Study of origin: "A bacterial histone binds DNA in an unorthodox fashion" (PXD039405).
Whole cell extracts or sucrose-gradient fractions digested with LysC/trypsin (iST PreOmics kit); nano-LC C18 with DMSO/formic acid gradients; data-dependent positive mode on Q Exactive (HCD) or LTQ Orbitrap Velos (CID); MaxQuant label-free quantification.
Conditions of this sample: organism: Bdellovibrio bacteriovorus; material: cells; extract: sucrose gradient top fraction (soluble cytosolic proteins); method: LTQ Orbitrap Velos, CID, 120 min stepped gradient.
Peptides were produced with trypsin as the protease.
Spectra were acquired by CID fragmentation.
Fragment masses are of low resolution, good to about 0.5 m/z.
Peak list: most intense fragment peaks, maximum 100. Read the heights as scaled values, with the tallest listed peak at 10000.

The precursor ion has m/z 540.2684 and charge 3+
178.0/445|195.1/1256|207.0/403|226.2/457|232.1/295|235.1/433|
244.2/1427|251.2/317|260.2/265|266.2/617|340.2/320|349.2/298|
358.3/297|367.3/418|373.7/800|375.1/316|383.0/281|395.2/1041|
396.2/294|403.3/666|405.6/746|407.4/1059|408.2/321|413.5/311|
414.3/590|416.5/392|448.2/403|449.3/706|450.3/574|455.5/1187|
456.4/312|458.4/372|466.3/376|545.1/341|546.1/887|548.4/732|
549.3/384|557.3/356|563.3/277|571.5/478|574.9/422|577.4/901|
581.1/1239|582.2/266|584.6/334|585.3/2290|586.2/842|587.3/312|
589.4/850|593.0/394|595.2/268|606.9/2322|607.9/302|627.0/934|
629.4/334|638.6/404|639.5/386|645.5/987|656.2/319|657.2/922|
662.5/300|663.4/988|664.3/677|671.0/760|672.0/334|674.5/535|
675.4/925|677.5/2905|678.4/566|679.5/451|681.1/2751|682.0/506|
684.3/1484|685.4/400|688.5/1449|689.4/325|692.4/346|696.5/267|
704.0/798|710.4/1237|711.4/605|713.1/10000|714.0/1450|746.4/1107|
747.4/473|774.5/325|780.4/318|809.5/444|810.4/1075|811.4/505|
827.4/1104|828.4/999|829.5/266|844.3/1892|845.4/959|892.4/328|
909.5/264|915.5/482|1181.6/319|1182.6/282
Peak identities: 244.2 y2 +PK, 407.4 y3 +Y, 663.4 y5 +K[Carbamidomethyl]A, 810.4 y6 +M[Oxidation], 909.5 y7 +V, 455.5 y7^2, 577.4 y9^2 +DE, 627.0 y10^2 +V, 677.5 y11^2 +T, 713.1 y12^2 +A, 195.1 b2 +GH, 266.2 b3 +A, 367.3 b4 +T, 466.3 b5 +V, 710.4 b7 +DE, 809.5 b8 +V, 606.9 b11^2 +M[Oxidation]K[Carbamidomethyl]A, 688.5 b12^2 +Y, 226.2 y2-18, 448.2 b5-18, 563.3 b6-18, 408.2 y3+i, 711.4 b7+i, 811.4 y6+i
Rank 1: GHATVDEVM[Oxidation]K[Carbamidomethyl]AYPK (0.90)
Mods: oxidation on M9 and carbamidomethylation on K10; Theoretical neutral mass: 1617.7821 Da; Precursor mass error: +0.8 ppm; Share of listed intensity explained: 40%; Neutral mass: 1617.783 Da; Order not fixed by the main ion series: G1-H2, D6-E7, K10-A11, P13-K14